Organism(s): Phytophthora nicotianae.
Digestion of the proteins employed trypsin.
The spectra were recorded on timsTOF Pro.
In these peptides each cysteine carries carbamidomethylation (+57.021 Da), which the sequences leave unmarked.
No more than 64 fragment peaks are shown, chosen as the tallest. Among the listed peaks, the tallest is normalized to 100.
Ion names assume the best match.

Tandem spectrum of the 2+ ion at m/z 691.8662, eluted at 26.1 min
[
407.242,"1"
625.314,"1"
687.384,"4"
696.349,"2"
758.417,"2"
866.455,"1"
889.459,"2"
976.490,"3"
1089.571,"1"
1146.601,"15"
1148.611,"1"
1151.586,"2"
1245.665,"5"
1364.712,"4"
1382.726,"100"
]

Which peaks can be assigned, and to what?
- 687.38: y7
- 758.42: y8 +A
- 889.46: y9 +M
- 976.49: y10 +S
- 1089.57: y11 +L
- 1146.60: y12 +G
- 1245.67: y13 +V
- 407.24: b4
- 625.31: b6 +SM
- 696.35: b7 +A
- 866.46: b9 +GL
- 1151.59: b12 +VAD
- 1382.73: parent

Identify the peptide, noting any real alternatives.
HVGLSMAGLVADGR (99%)